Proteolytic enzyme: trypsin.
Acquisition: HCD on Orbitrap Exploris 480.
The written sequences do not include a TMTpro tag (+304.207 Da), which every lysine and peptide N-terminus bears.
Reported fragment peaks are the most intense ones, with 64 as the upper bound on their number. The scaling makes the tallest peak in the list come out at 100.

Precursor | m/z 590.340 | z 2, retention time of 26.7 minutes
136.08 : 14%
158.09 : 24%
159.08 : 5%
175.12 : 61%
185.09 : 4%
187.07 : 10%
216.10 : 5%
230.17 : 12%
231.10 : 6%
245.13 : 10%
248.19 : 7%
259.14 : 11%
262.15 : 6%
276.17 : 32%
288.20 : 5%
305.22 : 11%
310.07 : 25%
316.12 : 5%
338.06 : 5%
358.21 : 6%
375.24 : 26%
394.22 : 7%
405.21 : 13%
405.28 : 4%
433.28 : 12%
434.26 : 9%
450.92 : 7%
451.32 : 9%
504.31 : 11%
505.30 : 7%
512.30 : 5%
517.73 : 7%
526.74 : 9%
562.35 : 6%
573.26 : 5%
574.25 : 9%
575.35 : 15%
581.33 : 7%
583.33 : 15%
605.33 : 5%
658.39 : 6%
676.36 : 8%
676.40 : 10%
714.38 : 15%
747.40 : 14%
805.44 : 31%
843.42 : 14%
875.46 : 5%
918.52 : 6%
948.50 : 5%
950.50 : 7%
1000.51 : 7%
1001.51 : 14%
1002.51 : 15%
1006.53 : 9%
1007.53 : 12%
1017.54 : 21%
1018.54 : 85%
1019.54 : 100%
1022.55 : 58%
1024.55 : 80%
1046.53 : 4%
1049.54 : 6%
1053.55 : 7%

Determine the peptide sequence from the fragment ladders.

The uncharged mass of the precursor at m/z 590.340 (2+) is 1178.665 Da.

Starting from water plus a proton (19.018), the y series reads from the C-terminus:
y1 175.12: +156.10 = R
y2 262.15: +87.03 = S
y3 375.24: +113.09 = L/I
y5 605.33: +230.09 = tentatively E + T, or M + V, order unknown
y6 676.36: +71.03 = A
y7 747.40: +71.04 = A
MH+ minus the last y ion: 432.27 = Q with the terminal +304.21

b series, reading in from the N-terminus, initial value a proton (1.007):
b1 433.28: +432.27 = Q with the terminal +304.21
b2 504.31: +71.03 = A
b3 575.35: +71.04 = A
b4 676.40: +101.05 = T
b5 805.44: +129.04 = E
b6 918.52: +113.08 = L/I
Last b ion to whole peptide (MH+, less water): 243.14 = tentatively R + S, order unknown

It matches QAATELSR, which is 1178.658 Da by calculation. Telling L from I takes more than these masses.

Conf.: firm, 99%
Assigned peaks: y1 = 175.12, y2 = 262.15, y3 = 375.24, y5 = 605.33, y6 = 676.36, y7 = 747.40, b1 = 433.28, b2 = 504.31, b3 = 575.35, b4 = 676.40, b5 = 805.44, b6 = 918.52, y1-NH3 = 158.09, y2-NH3 = 245.13, y3-NH3 = 358.21, b4-H2O = 658.39, a1 = 405.28, prec-H2O²⁺ = 581.33, whole tag = 305.22